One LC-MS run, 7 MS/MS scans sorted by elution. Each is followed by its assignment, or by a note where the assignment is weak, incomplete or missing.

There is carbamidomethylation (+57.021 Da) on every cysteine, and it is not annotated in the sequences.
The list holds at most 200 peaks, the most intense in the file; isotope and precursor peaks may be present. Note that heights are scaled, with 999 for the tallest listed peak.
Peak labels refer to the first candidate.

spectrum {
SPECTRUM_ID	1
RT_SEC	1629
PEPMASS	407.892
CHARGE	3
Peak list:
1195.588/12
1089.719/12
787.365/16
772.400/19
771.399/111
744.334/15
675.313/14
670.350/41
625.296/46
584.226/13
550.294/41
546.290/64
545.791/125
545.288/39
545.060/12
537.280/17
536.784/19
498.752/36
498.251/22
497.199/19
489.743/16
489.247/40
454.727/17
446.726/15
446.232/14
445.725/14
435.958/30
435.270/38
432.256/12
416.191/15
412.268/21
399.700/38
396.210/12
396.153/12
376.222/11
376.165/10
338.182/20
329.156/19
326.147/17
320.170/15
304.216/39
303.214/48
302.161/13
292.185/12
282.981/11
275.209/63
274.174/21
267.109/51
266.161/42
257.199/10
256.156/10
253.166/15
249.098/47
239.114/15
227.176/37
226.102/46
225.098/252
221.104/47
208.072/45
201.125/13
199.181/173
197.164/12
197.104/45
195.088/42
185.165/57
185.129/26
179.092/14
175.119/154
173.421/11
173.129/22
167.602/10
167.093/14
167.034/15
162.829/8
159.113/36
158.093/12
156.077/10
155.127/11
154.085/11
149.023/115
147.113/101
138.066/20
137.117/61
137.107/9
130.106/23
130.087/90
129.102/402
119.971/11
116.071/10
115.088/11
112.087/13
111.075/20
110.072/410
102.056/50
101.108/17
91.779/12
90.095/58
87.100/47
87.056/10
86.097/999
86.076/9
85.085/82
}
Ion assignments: imm. L/I 86.097, imm. L/I+i 87.100, imm. K 101.108, imm. E 102.056, imm. H 110.072, imm. H+i 111.075, y1-18 129.102, y1-17 130.087, y1-18+i 130.106, y1 147.113, internal LS-28 173.129, internal SH-28 197.104, a2 199.181, internal LS 201.125, internal HT-18 221.104, internal SH 225.098, internal SH+i 226.102, b2 227.176, internal HT 239.114, internal EH-18 249.098, y2-18 257.199, internal HK 266.161, internal EH 267.109, y2 275.209, internal LSH-18 320.170, internal SHT 326.147, internal LSH 338.182, internal EEH 396.153, y3 412.268, y7-18^2 445.725, y7^2 454.727, y8-18^2 489.247, y8-17^2 489.743, internal HTEE 497.199, y8^2 498.251, y9-18^2 545.791, y9-18^2+i 546.290, y5 670.350, y6 771.399, y6+i 772.400
Assignment: ILSHTEEHKK
Assignment confidence: 0.99
Modifications: none
Elemental formula: C53H88N16O17
Taxon: Homo sapiens

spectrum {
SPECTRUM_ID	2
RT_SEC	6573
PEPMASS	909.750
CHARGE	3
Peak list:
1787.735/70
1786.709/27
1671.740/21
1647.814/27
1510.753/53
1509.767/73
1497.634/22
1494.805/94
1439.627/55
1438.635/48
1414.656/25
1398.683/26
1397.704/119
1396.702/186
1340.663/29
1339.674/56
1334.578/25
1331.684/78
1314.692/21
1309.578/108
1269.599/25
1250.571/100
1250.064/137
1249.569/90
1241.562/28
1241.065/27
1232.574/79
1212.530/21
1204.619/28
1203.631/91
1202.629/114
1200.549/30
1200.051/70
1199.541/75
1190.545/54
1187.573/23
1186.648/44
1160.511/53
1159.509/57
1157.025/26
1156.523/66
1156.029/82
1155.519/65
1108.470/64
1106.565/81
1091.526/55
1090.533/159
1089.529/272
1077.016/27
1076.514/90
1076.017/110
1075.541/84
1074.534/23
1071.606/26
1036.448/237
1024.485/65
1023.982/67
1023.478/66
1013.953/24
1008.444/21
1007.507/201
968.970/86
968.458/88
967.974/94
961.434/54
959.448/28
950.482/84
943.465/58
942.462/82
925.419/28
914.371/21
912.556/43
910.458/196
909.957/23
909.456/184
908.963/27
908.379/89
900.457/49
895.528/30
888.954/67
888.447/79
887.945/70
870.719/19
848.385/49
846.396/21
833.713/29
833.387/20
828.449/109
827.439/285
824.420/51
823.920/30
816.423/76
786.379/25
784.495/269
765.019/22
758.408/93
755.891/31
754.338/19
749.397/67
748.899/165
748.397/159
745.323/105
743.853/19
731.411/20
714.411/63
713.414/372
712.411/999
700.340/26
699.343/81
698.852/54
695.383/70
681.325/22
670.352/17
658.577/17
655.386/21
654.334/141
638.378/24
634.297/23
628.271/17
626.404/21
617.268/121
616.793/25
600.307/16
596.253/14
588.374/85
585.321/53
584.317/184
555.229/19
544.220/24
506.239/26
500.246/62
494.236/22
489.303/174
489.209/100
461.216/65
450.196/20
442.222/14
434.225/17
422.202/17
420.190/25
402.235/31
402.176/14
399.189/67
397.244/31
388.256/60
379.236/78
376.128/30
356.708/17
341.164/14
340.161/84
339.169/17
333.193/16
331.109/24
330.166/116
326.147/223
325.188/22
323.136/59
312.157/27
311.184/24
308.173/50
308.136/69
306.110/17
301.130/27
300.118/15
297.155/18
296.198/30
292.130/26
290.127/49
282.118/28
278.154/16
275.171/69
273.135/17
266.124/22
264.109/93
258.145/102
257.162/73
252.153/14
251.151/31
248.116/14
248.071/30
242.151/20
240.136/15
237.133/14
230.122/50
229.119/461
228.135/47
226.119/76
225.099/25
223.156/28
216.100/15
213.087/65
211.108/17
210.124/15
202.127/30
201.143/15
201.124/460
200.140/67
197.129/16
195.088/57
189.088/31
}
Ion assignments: internal TS 189.088, internal GH 195.088, a2 201.124, a2+i 202.127, b2-18 211.108, internal HL-28 223.156, b2 229.119, b2+i 230.122, internal SC 248.071, internal HL 251.151, internal GAH 266.124, internal HLG 308.173, internal GPR 311.184, b3-18 312.157, b3 330.166, y7^2 356.708, internal CSQ 376.128, b4-18 399.189, y4 402.235, y6 655.386, y12^2 670.352, y7-17 695.383, y13^2 698.852, y7 712.411, y7+i 713.414, y7+2i 714.411, y15^2 823.920, y15^2+i 824.420, y8 827.439, y8+i 828.449, y23^3 833.387, y17^2 887.945, y17^2+i 888.447, y17^2+2i 888.954, y9 942.462, y9+i 943.465, y18-17^2 959.448, y18^2 967.974, y19-17^2 1023.478, y19-17^2+i 1023.982, y19-17^2+2i 1024.485, b19^2 1036.448, y10 1089.529, y10+i 1090.533, y21^2 1155.519, y21^2+i 1156.029, y21^2+2i 1156.523, y21^2+3i 1157.025, y22-17^2 1190.545, y11 1202.629, y11+i 1203.631, y23-17^2 1241.065, y23-17^2+i 1241.562, y23^2 1249.569, y23^2+i 1250.064, y23^2+2i 1250.571, y12 1339.674, y13 1396.702, y13+i 1397.704, y14 1509.767
Assignment: VETSCSQCGAHLGHIFDDGPRPTGK at M+1
Assignment confidence: 0.80
Alternative assignments: VETSCSQ(deam)CGAHLGHIFDDGPRPTGK [0.10]
Taxon: Homo sapiens

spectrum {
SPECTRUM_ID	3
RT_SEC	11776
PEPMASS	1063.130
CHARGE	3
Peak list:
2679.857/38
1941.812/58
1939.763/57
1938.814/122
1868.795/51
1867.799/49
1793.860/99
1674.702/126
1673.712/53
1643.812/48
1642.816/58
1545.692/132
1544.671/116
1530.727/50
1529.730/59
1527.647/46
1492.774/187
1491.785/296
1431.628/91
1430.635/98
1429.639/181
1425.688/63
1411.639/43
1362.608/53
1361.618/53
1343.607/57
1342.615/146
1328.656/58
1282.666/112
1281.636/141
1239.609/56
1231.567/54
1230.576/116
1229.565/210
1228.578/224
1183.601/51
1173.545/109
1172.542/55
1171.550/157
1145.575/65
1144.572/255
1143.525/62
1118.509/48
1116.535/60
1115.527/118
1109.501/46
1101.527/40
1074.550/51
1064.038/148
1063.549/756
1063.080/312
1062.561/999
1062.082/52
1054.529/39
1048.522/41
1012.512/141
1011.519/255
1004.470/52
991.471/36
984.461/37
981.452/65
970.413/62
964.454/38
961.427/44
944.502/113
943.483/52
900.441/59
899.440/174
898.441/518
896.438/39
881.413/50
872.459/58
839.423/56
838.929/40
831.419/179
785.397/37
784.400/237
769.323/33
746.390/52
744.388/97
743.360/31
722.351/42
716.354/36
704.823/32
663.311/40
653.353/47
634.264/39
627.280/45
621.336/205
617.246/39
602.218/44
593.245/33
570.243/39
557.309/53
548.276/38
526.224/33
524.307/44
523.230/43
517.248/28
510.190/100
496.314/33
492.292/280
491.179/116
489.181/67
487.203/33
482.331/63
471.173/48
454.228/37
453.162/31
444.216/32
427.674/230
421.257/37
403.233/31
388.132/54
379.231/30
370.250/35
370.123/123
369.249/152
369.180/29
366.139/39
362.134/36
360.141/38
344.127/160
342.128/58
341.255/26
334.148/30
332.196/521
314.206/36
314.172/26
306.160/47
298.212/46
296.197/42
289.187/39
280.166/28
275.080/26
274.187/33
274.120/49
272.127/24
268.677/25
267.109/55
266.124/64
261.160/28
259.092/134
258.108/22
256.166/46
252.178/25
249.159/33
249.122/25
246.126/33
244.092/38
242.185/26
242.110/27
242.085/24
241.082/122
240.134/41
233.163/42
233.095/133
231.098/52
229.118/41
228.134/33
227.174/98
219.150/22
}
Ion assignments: internal VAG 228.134, internal AGH 266.124, y2 274.187, internal TEE-18 342.128, internal TEE 360.141, internal EEE-18 370.123, internal EEE 388.132, y3 421.257, internal EEEV 487.203, internal TEEE 489.181, y4 492.292, y5 621.336, y6 784.400, y6+i 785.397, y7-17 881.413, y7 898.441, y7+i 899.440, y7+2i 900.441, y8 1011.519, y9 1171.550, y10 1228.578, y11 1342.615, y11+i 1343.607, y12-18 1411.639, y12 1429.639, y12+i 1430.635, y12+2i 1431.628, y13-17 1527.647, y13 1544.671, y14 1673.712, y16 1867.799, y16+i 1868.795, y17 1938.814
Assignment: (ac)-MTEEEVEM(ox)LVAGHEDSNGCINYEAFVR
Assignment confidence: 0.85
Alternative assignments: (ac)-M(ox)TEEEVEMLVAGHEDSNGCINYEAFVR [0.15]
Modifications: acetylation on the N-terminus and oxidation on M8
Elemental formula: C133H203N35O50S3
Taxon: Homo sapiens

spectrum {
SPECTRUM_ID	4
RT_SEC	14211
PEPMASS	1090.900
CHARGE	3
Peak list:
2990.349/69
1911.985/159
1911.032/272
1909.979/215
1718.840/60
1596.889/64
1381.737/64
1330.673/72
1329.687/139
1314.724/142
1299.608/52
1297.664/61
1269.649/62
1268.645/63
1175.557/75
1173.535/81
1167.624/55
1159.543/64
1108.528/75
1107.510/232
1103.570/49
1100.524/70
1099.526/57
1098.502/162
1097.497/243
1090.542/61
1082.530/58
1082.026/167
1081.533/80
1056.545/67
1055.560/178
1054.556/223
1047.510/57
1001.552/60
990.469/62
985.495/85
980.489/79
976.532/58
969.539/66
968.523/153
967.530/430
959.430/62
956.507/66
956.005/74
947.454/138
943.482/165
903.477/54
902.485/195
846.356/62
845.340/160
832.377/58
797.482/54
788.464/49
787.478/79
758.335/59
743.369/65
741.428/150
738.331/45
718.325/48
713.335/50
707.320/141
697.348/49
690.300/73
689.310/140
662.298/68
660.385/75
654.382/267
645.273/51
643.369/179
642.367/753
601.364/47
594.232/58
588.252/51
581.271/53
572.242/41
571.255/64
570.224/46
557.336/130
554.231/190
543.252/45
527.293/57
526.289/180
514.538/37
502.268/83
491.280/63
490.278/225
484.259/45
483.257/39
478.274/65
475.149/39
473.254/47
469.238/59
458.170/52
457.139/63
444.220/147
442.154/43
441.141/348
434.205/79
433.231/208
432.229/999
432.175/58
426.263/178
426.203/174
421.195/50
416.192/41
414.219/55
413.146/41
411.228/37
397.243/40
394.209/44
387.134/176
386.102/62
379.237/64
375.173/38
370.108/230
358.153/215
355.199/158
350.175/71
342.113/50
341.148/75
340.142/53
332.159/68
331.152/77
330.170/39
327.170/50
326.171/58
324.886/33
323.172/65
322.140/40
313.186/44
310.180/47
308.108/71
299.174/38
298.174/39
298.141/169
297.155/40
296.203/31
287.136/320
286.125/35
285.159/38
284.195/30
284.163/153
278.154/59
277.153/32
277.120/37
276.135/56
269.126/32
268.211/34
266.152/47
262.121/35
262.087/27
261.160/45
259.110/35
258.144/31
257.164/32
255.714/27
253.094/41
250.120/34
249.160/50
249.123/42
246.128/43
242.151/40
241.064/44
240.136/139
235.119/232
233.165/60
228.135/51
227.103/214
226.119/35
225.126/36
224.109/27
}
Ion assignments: internal PVS-18 266.152, b3-18 269.126, y2 278.154, internal PVS 284.163, internal PGM 286.125, b3 287.136, internal PQ(deam)A 298.141, internal AYS 322.140, internal PEV 326.171, internal SLE 330.170, internal EKP 355.199, internal LPVS 397.243, y4-18 414.219, b4-18 416.192, internal FCL 421.195, y4 432.229, y4+i 433.231, b4 434.205, internal PVSLE 526.289, internal PVSLE+i 527.293, b5 594.232, y6 642.367, y6+i 643.369, internal PVSLEK 654.382, b6-18 689.310, b6-17 690.300, b6 707.320, y7 741.428, y18^2 956.005, y18^2+i 956.507, y9 967.530, b9 990.469, y10 1054.556, y10+i 1055.560
Assignment: TGQFCLPVSLEKPPQ(deam)AYSVLSPEVPLPGMK
Assignment confidence: 0.70
Alternative assignments: TGQFCLPVSLEKPPQAYSVLSPEVPLPGMK at M+1 [0.20]
Taxon: Homo sapiens

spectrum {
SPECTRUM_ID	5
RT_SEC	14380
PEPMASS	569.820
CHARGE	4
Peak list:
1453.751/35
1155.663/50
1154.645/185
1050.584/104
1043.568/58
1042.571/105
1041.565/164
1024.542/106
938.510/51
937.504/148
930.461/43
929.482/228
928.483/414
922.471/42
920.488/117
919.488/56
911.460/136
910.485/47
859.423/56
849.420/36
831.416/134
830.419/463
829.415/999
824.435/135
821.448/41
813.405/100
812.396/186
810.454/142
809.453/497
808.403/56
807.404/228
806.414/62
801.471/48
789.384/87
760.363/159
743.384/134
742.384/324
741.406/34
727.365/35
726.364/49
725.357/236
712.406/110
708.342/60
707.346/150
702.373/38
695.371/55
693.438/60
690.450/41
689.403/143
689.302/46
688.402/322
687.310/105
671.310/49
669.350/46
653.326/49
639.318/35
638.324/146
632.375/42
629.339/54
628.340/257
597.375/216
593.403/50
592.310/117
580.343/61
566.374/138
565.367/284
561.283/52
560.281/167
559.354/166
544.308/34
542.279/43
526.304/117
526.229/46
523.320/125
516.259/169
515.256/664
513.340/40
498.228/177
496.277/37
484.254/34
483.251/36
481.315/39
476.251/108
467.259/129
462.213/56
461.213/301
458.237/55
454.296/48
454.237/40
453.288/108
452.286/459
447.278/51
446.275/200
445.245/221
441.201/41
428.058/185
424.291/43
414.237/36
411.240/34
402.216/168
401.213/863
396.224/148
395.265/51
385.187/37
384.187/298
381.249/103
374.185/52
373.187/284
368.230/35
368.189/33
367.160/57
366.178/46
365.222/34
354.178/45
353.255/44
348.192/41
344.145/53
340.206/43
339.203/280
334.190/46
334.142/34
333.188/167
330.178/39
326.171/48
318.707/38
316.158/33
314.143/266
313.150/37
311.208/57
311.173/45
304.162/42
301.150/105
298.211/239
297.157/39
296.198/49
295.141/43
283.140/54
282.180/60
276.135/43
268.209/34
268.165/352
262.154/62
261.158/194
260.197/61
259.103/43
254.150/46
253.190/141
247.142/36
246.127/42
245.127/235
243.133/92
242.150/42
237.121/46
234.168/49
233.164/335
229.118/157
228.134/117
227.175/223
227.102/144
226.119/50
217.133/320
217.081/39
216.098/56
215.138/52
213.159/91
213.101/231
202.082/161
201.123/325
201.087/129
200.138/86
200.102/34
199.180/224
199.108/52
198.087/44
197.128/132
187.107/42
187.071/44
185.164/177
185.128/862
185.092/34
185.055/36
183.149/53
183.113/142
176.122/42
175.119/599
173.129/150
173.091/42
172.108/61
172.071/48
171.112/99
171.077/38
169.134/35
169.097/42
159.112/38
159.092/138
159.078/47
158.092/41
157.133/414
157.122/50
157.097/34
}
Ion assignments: a2 157.133, y1-17 158.092, internal SV-28 159.112, internal SV-18 169.097, internal GL 171.112, y1 175.119, y1+i 176.122, b2 185.128, internal VL-28 185.164, internal SV 187.107, internal PE-28 199.108, internal LL-28 199.180, internal AGA 200.102, internal NL-28 200.138, internal SN 202.082, internal VL 213.159, internal PE 227.102, internal LL 227.175, internal NL 228.134, internal GLA 242.150, internal IPG 268.165, internal AIP 282.180, internal VSN-18 283.140, b3 298.211, internal VSN 301.150, y2 304.162, internal AIPG 339.203, internal AIPG+i 340.206, internal IPGL 381.249, y3-17 384.187, y3-17+i 385.187, b4 395.265, internal PGLAG 396.224, y3 401.213, y3+i 402.216, internal LVSN 414.237, a5 424.291, b5 452.286, b5+i 453.288, b5+2i 454.296, internal PGLAGA 467.259, y4-17 498.228, y4 515.256, y4+i 516.259, b6 565.367, b6+i 566.374, y5 628.340, y5+i 629.339, y6-17 725.357, y6-17+i 726.364, y6-17+2i 727.365, y6 742.384, y6+i 743.384, y7-17 812.396, y7-17+i 813.405, y7 829.415, y7+i 830.419, y7+2i 831.416, y8-17 911.460, b11-17 919.488, y8 928.483, y8+i 929.482, y9-17 1024.542, y9 1041.565, y9+i 1042.571, y9+2i 1043.568, y10 1154.645
Assignment: IAIPGLAGAGN(deam)SVLLVSNLNPER
Assignment confidence: 0.95
Modifications: deamidation on N11
Elemental formula: C100H170N28O32
Taxon: Homo sapiens

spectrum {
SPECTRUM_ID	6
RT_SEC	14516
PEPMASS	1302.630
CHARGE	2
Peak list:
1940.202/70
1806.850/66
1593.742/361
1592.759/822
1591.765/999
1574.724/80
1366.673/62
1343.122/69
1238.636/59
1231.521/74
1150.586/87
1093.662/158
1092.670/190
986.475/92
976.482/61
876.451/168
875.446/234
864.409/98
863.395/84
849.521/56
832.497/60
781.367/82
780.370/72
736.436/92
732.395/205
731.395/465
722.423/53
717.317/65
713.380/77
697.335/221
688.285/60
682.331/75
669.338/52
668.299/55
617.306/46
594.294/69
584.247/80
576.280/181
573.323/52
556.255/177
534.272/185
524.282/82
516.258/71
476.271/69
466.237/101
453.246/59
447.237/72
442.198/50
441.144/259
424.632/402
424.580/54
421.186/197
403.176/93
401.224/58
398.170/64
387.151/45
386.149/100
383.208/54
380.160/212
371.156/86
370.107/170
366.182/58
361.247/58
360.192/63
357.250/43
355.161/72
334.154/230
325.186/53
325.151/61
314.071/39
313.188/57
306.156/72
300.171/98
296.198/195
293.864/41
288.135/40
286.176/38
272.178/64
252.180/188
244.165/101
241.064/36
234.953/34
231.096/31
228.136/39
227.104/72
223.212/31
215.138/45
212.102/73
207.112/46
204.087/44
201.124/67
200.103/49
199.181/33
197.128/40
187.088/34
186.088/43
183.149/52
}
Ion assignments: internal PEQ 355.161, y3 361.247, internal PSAD 371.156, b3-18 380.160, b3 398.170, internal SFW-18 403.176, internal SFW 421.186, internal FWL 447.237, y4 476.271, internal SFWL 534.272, a4 556.255, b4 584.247, y6-17 617.306, a5 669.338, b5 697.335, y7-18 713.380, internal PEQSFQ 717.317, y7 731.395, y7+i 732.395, b6-18 780.370, b6-18+i 781.367, y9 875.446, y9+i 876.451, y10-17 986.475, y11 1150.586, b11 1366.673, y15-17 1574.724, y15 1591.765, y15+i 1592.759
Assignment: YSFWLTTIPEQSFQGSPSADTLK at M+1
Assignment confidence: 0.90
Modifications: none
Elemental formula: C120H175N27O38
Taxon: Homo sapiens

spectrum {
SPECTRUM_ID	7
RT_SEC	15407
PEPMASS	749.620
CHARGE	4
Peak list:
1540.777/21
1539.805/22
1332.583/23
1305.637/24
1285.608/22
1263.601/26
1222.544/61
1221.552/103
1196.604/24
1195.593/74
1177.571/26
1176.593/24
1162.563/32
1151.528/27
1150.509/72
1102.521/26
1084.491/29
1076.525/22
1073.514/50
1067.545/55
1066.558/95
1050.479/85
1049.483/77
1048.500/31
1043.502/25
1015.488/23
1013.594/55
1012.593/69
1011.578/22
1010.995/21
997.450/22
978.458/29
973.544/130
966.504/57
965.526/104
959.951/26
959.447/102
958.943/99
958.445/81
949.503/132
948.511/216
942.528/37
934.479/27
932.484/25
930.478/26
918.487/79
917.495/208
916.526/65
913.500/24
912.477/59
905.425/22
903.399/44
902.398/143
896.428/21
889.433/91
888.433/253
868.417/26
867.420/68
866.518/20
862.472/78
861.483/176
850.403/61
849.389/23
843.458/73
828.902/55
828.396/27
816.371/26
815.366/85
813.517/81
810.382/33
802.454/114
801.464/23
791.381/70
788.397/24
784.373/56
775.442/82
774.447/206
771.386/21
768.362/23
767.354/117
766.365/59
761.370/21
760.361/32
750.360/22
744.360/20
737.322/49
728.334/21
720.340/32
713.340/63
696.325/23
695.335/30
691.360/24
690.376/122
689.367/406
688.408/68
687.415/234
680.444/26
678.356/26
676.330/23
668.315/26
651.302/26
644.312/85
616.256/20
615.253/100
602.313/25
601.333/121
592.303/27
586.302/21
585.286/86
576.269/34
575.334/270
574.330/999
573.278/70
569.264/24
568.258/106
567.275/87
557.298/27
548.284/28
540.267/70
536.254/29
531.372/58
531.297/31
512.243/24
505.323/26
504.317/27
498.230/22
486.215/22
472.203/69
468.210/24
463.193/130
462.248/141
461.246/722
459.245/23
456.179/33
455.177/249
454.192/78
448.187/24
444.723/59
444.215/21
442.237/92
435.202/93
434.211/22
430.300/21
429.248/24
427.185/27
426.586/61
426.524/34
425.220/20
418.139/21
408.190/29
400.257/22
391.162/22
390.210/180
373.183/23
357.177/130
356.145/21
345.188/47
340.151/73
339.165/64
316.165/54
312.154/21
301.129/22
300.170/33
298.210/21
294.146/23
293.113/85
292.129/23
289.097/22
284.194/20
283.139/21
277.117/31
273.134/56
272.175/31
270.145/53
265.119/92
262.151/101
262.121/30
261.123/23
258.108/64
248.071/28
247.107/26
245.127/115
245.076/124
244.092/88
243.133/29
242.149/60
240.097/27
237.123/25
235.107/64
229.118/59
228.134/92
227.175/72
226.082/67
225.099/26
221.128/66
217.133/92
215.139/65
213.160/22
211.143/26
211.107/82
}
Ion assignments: b2-17 211.107, internal HS 225.099, internal IL 227.175, b2 228.134, internal VE 229.118, internal FS 235.107, internal LQ 242.149, internal ED 245.076, y2-17 245.127, y2 262.151, internal FQ(deam) 277.117, internal ILA 298.210, b3-18 339.165, b3-17 340.151, b3 357.177, y3-17 373.183, y3 390.210, y4-17 444.215, b4-18 454.192, b4-17 455.177, b4-17+i 456.179, y4 461.246, y4+i 462.248, b4 472.203, internal EDLQ 486.215, y10^2 531.297, y5-17 557.298, b5-18 567.275, b5-17 568.258, b5-17+i 569.264, y5 574.330, y5+i 575.334, b5 585.286, y6 687.415, b6-18 695.335, b6-17 696.325, b6 713.340, b13-17^2 720.340, b7-17 767.354, b7-17+i 768.362, y7 774.447, y8 861.483, b8-18 867.420, b8-18+i 868.417, y9 948.511
Assignment: QVEDLQATFSSIHSFQ(deam)DLSSSILAQSR
Assignment confidence: 0.65
Alternative assignments: QVEDLQATFSSIHSFQDLSSSILAQSR at M+1 [0.30]
Taxon: Homo sapiens

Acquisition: Sample from Homo sapiens. Conditions of this sample: material: eutopic endometrial stromal cells; clinical group: control (no endometriosis); method: SILAC spike-in standard, Q Exactive LC-MS/MS. Protease used: trypsin. Fragmentation by HCD.